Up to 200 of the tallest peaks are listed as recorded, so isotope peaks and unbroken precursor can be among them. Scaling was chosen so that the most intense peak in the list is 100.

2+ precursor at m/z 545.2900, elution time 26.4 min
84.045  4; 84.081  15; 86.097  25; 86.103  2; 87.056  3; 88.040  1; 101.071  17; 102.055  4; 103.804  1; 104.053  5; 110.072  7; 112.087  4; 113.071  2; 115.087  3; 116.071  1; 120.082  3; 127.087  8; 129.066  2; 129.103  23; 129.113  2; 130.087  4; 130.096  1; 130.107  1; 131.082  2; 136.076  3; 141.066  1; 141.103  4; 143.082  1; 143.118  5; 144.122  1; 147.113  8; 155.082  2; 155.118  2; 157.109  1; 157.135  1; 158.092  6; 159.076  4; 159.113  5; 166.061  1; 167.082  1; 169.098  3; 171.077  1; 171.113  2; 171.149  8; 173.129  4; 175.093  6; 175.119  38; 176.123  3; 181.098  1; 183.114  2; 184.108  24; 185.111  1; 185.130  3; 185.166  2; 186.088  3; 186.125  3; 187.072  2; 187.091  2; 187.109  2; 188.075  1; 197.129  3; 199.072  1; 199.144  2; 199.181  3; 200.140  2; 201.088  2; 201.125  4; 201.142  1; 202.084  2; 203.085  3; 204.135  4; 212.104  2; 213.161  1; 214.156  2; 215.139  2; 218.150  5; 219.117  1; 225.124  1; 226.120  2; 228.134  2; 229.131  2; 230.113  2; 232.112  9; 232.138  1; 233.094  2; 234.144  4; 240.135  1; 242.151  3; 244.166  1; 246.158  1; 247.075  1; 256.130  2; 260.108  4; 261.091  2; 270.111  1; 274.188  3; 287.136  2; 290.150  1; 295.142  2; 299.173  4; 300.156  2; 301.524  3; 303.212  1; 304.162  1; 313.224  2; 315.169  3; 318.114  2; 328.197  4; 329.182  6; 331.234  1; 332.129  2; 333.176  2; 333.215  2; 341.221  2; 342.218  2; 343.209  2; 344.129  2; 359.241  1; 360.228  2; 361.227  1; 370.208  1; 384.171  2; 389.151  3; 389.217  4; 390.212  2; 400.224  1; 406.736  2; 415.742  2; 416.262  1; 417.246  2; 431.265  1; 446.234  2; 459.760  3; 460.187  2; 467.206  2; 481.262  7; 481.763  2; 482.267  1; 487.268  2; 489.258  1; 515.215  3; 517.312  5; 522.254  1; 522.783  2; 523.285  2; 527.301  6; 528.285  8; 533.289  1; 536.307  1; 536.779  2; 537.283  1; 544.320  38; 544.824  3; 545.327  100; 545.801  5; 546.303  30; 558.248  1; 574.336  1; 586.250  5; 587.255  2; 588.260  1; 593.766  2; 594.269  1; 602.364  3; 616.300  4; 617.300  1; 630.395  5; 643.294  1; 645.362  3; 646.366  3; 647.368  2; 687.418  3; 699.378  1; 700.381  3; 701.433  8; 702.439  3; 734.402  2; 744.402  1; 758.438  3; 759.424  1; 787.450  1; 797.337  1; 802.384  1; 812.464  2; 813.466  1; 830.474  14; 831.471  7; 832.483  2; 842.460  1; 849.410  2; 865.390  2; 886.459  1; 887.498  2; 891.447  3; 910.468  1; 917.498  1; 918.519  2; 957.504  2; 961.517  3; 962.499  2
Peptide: [Carbamidomethyl]-AMEALKVDR - leaning, 80%
Measured neutral mass: 1088.565 Da
Assigned peaks:
84.05 immonium E-H2O
84.08 immonium K-NH3
86.10 immonium L/I
88.04 immonium D
101.07 a1
102.06 immonium E
104.05 immonium M
112.09 immonium R-NH3
129.07 b1
129.11 immonium R
157.11 y1-H2O
158.09 y1-NH3
175.12 y1
176.12 y1 isotope
232.11 a2
260.11 b2
290.15 y2
313.22 int. ALK
332.13 int. MEA
342.22 y6-H2O++
389.15 b3
389.22 y3
406.74 y7-H2O++
415.74 y7++
460.19 b4
481.26 y8++
481.76 y8++ isotope
482.27 y8++ 2nd isotope
517.31 y4
536.78 parent-NH3++
537.28 parent-NH3++ isotope
630.40 y5
701.43 y6
702.44 y6 isotope
812.46 y7-H2O
813.47 y7-H2O isotope
830.47 y7
831.47 y7 isotope
961.52 y8

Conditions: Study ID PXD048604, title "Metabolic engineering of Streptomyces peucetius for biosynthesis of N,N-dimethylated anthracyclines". The material is from Streptomyces peucetius subsp. caesius. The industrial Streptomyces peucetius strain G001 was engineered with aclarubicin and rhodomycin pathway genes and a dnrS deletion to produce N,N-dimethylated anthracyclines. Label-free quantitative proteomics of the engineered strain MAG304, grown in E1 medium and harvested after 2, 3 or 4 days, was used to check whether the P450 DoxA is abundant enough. The peptides result from digestion with trypsin. Acquisition details: instrument Q Exactive HF, fragmentation HCD.